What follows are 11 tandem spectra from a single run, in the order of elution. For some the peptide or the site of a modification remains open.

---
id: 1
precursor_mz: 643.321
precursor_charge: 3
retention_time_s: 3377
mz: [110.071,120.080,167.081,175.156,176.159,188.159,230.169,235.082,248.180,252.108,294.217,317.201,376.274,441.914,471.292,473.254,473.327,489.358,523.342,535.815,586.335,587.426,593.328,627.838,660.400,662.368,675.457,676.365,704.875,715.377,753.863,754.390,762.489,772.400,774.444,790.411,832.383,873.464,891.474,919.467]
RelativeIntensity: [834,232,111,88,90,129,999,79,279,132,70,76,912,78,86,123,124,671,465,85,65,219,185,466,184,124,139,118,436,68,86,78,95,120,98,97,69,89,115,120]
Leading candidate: (+229.16)-SSS(+79.97)LEGFHNHFK(+229.16)
Confidence: 50%
Alternatives: (+229.16)-SS(+79.97)SLEGFHNHFK(+229.16) (confidence 45%)
Protein match: GRB2-associated-binding protein 1 (GAB1, Q13480)
Labelled peaks, taking the likeliest candidate: [(230.169, "intact tag"), (376.274, "y1"), (110.071, "imm H"), (523.342, "y2"), (120.080, "imm F"), (660.400, "y3"), (473.254, "b3-H3PO4"), (919.467, "b7-H3PO4"), (772.400, "b6-H3PO4"), (774.444, "y4"), (753.863, "y10-H2O++"), (317.201, "b1"), (715.377, "b5-H3PO4"), (586.335, "b4-H3PO4")]

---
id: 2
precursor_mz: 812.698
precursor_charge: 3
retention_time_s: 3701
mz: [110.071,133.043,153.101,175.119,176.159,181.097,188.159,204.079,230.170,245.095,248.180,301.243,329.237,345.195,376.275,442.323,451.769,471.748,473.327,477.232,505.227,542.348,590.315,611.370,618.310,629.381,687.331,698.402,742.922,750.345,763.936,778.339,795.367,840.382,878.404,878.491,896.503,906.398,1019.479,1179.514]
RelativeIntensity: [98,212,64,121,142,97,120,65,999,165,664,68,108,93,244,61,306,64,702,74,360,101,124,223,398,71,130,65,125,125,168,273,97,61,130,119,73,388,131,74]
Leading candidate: (+229.16)-DC(+57.02)LC(+57.02)QLC(+57.02)AQPM(+15.99)SSS(+79.97)PK(+229.16)
Confidence: 90%
Alternatives: (+229.16)-DC(+57.02)LC(+57.02)QLC(+57.02)AQPM(+15.99)SS(+79.97)SPK(+229.16) (confidence 5%)
Molecular formula: C90[13C]8H165N24[15N]2O35PS4 | Monoisotopic mass: 2435.0760 Da | Protein match: Actin-binding LIM protein 1 (ABLIM1, O14639)
Labelled peaks, taking the likeliest candidate: [(230.170, "intact tag"), (473.327, "y2"), (618.310, "b3"), (906.398, "b5"), (505.227, "b2"), (778.339, "b4"), (376.275, "y1"), (133.043, "imm C(cam)"), (1019.479, "b6"), (878.404, "a5"), (750.345, "a4"), (590.315, "a3"), (542.348, "y3-H3PO4"), (345.195, "b1"), (1179.514, "b7"), (477.232, "a2"), (629.381, "y4-H3PO4")]

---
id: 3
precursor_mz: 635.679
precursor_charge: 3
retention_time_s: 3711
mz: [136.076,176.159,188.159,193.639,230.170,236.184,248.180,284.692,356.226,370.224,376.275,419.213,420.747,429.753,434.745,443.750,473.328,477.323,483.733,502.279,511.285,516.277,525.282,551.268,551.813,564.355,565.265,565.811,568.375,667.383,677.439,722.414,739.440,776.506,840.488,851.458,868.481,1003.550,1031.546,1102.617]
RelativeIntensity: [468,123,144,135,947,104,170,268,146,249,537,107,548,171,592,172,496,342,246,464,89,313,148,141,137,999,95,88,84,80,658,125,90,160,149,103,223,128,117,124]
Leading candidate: (+229.16)-RLS(+79.97)GNEYVLSTK(+229.16)
Confidence: 99%
Alternatives: none close
Molecular formula: C75[13C]8H140N19[15N]2O27P | Monoisotopic mass: 1904.0174 Da | Protein match: High affinity cAMP-specific and IBMX-insensitive 3',5'-cyclic phosphodiesterase 8A (PDE8A, O60658)
Labelled peaks: [(564.355, "y3"), (230.170, "intact tag"), (677.439, "y4"), (434.745, "b6-H3PO4++"), (376.275, "y1"), (136.076, "imm Y"), (477.323, "y2"), (516.277, "b7-H3PO4++"), (284.692, "b3-H3PO4++"), (370.224, "b5-H3PO4++"), (483.733, "b6++"), (868.481, "b6-H3PO4"), (776.506, "y5"), (193.639, "b1++"), (1031.546, "b7-H3PO4"), (419.213, "b5++"), (565.265, "b7++"), (739.440, "b5-H3PO4"), (565.811, "b8-H3PO4++"), (568.375, "b3-H3PO4")]

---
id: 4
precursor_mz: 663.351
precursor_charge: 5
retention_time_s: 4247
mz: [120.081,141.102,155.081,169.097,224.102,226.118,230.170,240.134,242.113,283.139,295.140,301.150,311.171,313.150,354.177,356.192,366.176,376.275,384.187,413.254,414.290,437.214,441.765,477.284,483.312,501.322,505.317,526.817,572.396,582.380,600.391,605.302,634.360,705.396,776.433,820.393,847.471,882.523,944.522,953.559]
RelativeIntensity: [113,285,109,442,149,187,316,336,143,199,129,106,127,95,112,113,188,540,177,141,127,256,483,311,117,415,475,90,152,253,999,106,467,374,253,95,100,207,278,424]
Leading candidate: (+229.16)-LASVPAGGAVAVS(+79.97)AAPGSAAPAAGSAPAAAEEK(+229.16)
Confidence: 40%
Alternatives: (+229.16)-LASVPAGGAVAVSAAPGSAAPAAGS(+79.97)APAAAEEK(+229.16) (confidence 30%); (+229.16)-LASVPAGGAVAVSAAPGS(+79.97)AAPAAGSAPAAAEEK(+229.16) (confidence 20%)
Protein match: Large ribosomal subunit protein P2 (RPLP2, P05387)
Labelled peaks, taking the likeliest candidate: [(600.391, "b4"), (376.275, "y1"), (505.317, "y2"), (634.360, "y3"), (169.097, "PA internal"), (953.559, "b9"), (501.322, "b3"), (705.396, "y4"), (240.134, "AAP internal"), (230.170, "intact tag"), (141.102, "PA-CO internal"), (944.522, "y7"), (582.380, "b4-H2O"), (776.433, "y5"), (882.523, "b8"), (283.139, "PAGG internal"), (226.118, "PAG internal"), (384.187, "PGSAA internal"), (572.396, "a4"), (224.102, "PGS-H2O internal"), (242.113, "PGS internal"), (414.290, "b2"), (311.171, "AAPA internal"), (483.312, "b3-H2O"), (354.177, "PAGGA internal"), (155.081, "PG internal"), (847.471, "y6"), (313.150, "APGS internal")]

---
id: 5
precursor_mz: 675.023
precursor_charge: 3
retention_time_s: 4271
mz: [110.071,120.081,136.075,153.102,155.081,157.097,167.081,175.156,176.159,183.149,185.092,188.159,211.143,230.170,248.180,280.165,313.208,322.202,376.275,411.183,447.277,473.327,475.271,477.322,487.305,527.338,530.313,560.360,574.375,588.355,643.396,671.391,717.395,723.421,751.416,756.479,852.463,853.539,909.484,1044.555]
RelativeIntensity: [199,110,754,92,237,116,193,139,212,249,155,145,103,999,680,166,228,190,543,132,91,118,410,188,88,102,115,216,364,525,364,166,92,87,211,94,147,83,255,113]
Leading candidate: (+229.16)-GSTIYTGYPLS(+79.97)PTK(+229.16)
Confidence: 99%
Alternatives: none close
Molecular formula: C84[13C]8H146N17[15N]2O29P | Monoisotopic mass: 2022.0481 Da | Protein match: Homeodomain-interacting protein kinase 1 (HIPK1, Q86Z02)
Labelled peaks: [(230.170, "intact tag"), (136.075, "imm Y"), (376.275, "y1"), (588.355, "b4"), (475.271, "b3"), (574.375, "y3"), (643.396, "y4-H3PO4"), (909.484, "b7"), (183.149, "PL-CO internal"), (560.360, "a4"), (751.416, "b5"), (322.202, "y4-H3PO4++"), (477.322, "y2"), (852.463, "b6"), (211.143, "PL internal"), (756.479, "y5-H3PO4"), (447.277, "a3"), (723.421, "a5"), (853.539, "y6-H3PO4")]

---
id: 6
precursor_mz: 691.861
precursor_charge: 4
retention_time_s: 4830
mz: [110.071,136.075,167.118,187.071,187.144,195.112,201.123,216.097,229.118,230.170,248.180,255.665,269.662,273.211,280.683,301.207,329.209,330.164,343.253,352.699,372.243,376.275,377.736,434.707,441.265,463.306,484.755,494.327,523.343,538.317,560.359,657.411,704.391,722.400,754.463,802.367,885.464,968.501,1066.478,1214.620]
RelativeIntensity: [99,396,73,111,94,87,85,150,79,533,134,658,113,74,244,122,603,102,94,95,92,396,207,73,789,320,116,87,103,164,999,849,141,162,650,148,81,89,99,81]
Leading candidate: (+229.16)-AAS(+79.97)PPSYTLDLGESQLAPPPSK(+229.16)
Confidence: 99%
Alternatives: none close
Molecular formula: C115[13C]8H197N26[15N]2O41P | Monoisotopic mass: 2763.4138 Da | Protein match: Striatin-interacting protein 2 (STRIP2, Q9ULQ0)
Labelled peaks: [(560.359, "y3"), (657.411, "y4"), (441.265, "b3-H3PO4"), (754.463, "y5"), (329.209, "y4++"), (230.170, "intact tag"), (136.075, "imm Y"), (376.275, "y1"), (463.306, "y2"), (280.683, "y3++"), (377.736, "y5++"), (538.317, "b4-H3PO4"), (722.400, "b6-H3PO4"), (216.097, "SQ internal"), (802.367, "b6-H2O"), (301.207, "b1"), (187.071, "GE internal"), (330.164, "TLD internal"), (1066.478, "b8-H2O"), (372.243, "b2"), (195.112, "PP internal"), (201.123, "LD-CO internal"), (885.464, "b7-H3PO4"), (1214.620, "b10-H3PO4"), (229.118, "LD internal"), (273.211, "a1"), (167.118, "PP-CO internal")]

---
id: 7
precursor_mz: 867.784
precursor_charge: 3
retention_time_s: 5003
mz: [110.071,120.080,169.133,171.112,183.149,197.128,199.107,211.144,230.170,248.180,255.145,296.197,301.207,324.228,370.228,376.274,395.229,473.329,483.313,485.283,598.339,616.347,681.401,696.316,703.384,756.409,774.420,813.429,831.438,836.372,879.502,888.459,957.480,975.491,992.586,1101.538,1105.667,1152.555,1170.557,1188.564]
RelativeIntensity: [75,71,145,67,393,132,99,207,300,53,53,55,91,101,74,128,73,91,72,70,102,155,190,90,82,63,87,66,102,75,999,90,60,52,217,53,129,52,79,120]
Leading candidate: (+229.16)-ASLDSAGGSGSS(+79.97)PILLPTPVVGGPR
Confidence: 50%
Alternatives: (+229.16)-ASLDSAGGSGS(+79.97)SPILLPTPVVGGPR (confidence 40%)
Protein match: Rhotekin (RTKN, Q9BST9)
Labelled peaks, taking the likeliest candidate: [(879.502, "y9"), (183.149, "PI-CO internal"), (230.170, "intact tag"), (992.586, "y10"), (211.144, "PI internal"), (681.401, "y7"), (616.347, "b4"), (169.133, "PV-CO internal"), (197.128, "PV internal"), (1105.667, "y11"), (1188.564, "b12-H3PO4"), (598.339, "b4-H2O"), (831.438, "b7"), (324.228, "PIL internal"), (199.107, "PT internal"), (301.207, "b1"), (473.329, "a3"), (888.459, "b8"), (774.420, "b6"), (703.384, "b5"), (370.228, "b2-H2O"), (395.229, "PTPV internal"), (483.313, "b3-H2O"), (485.283, "y5"), (171.112, "PT-CO internal"), (813.429, "b7-H2O"), (756.409, "b6-H2O"), (957.480, "b9-H2O"), (296.197, "PVV internal"), (1101.538, "b11-H2O"), (255.145, "y2-NH3"), (975.491, "b9")]

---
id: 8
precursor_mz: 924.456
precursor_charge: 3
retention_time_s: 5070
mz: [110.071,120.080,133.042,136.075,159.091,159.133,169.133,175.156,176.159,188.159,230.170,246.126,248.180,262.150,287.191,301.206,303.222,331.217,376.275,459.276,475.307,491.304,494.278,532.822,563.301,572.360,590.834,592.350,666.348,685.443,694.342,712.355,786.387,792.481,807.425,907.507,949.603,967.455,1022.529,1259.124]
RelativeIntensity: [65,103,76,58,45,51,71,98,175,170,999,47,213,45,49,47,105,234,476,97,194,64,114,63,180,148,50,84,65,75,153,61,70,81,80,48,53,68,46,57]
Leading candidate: (+229.16)-TYS(+79.97)MIC(+57.02)LAIDDDDK(+229.16)TDK(+229.16)
Confidence: 99%
Alternatives: none close
Molecular formula: C107[13C]12H195N23[15N]3O42PS2 | Monoisotopic mass: 2770.3415 Da | Protein match: Rhophilin-2 (RHPN2, Q8IUC4)
Labelled peaks: [(230.170, "intact tag"), (376.275, "y1"), (331.217, "b1"), (475.307, "y4++"), (563.301, "b3-H3PO4"), (694.342, "b4-H3PO4"), (494.278, "b2"), (303.222, "a1"), (592.350, "y3"), (807.425, "b5-H3PO4"), (133.042, "imm C(cam)"), (967.455, "b6-H3PO4"), (491.304, "y2"), (532.822, "y5++"), (136.075, "imm Y"), (949.603, "y4")]

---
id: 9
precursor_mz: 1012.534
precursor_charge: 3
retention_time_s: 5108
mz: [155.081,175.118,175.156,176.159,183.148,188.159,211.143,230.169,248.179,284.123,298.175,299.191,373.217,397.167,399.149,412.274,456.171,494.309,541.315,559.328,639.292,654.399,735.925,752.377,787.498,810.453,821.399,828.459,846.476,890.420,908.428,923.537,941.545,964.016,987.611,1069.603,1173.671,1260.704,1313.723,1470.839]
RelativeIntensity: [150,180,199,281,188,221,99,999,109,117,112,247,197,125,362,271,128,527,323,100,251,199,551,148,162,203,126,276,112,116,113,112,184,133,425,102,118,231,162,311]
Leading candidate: (+229.16)-S(+79.97)LELSSLAGPGEDPLSADSLGK(+229.16)PTR
Confidence: 90%
Alternatives: none close
Molecular formula: C122[13C]8H218N31[15N]2O47P | Monoisotopic mass: 3034.5630 Da | Protein match: Phosphatidylinositol-3,5-bisphosphate 3-phosphatase MTMR3 (MTMR3, Q13615)
Labelled peaks: [(230.169, "intact tag"), (735.925, "y12++"), (494.309, "y7++"), (987.611, "y7"), (399.149, "PGED internal"), (541.315, "b3-H3PO4"), (1470.839, "y12"), (828.459, "b6-H3PO4"), (412.274, "b2-H3PO4"), (639.292, "b3"), (1260.704, "y10"), (654.399, "b4-H3PO4"), (373.217, "y3"), (183.148, "PL-CO internal"), (941.545, "b7-H3PO4"), (175.118, "y1"), (787.498, "y5"), (155.081, "GP internal"), (752.377, "b4"), (821.399, "b5-H2O"), (397.167, "b1"), (1173.671, "y9"), (284.123, "PGE internal"), (908.428, "b6-H2O"), (298.175, "PLS internal"), (1069.603, "b9-H3PO4"), (211.143, "PL internal")]

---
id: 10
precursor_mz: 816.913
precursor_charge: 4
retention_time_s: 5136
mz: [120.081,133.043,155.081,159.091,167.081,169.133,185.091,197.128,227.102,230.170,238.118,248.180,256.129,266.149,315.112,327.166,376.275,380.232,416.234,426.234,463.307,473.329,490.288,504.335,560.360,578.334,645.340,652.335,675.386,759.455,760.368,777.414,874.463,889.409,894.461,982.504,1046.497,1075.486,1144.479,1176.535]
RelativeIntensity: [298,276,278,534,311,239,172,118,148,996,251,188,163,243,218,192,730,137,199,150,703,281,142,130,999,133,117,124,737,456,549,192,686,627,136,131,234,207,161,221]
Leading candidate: (+229.16)-ADTQDEWTPGTAVLTS(+79.97)PVLVPGC(+57.02)PSK(+229.16)
Confidence: 60%
Alternatives: (+229.16)-ADTQDEWTPGT(+79.97)AVLTSPVLVPGC(+57.02)PSK(+229.16) (confidence 15%); (+229.16)-ADTQDEWTPGTAVLT(+79.97)SPVLVPGC(+57.02)PSK(+229.16) (confidence 10%)
Protein match: Methyl-CpG-binding domain protein 1 (MBD1, Q9UIS9)
Labelled peaks, taking the likeliest candidate: [(560.360, "y3"), (230.170, "intact tag"), (376.275, "y1"), (463.307, "y2"), (874.463, "y6"), (889.409, "b6"), (760.368, "b5"), (159.091, "imm W"), (167.081, "PS-H2O internal"), (155.081, "PG internal"), (133.043, "imm C(cam)"), (238.118, "TPG-H2O internal"), (169.133, "PV-CO internal"), (1176.535, "b8"), (315.112, "PGC(+57.02) internal"), (1075.486, "b7"), (416.234, "b2"), (327.166, "PGTA internal"), (777.414, "y5"), (185.091, "PS internal"), (256.129, "TPG internal"), (426.234, "PGTAV internal"), (197.128, "PV internal"), (645.340, "b4")]

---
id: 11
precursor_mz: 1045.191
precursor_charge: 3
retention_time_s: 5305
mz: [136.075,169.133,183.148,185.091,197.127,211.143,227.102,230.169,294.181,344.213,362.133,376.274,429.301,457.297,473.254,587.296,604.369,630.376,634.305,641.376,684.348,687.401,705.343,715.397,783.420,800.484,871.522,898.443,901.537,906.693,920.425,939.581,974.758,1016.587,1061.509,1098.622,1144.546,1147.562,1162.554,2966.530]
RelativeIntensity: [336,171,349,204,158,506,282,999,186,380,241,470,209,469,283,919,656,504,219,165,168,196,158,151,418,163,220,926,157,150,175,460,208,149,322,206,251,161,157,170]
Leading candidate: (+229.16)-NENPVDYTVQIPPSTTYAIT(+79.97)PM(+15.99)K(+229.16)
Confidence: 85%
Alternatives: none close
Molecular formula: C131[13C]8H220N29[15N]2O46PS | Monoisotopic mass: 3132.5496 Da | Protein match: Interleukin enhancer-binding factor 3 (ILF3, Q12906)
Labelled peaks: [(230.169, "intact tag"), (898.443, "b6"), (587.296, "b3"), (376.274, "y1"), (783.420, "b5"), (344.213, "b1"), (136.075, "imm Y"), (1061.509, "b7"), (473.254, "b2"), (1144.546, "b8-H2O"), (684.348, "b4"), (1162.554, "b8")]

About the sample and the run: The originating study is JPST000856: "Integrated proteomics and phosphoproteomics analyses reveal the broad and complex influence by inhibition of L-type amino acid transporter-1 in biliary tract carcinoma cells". Sample species: Homo sapiens. The sample: strain: KKU-213; material: biliary tract cancer cells; extract: IMAC phosphopeptide enrichment. Digestion was done with trypsin. The data come from Q Exactive.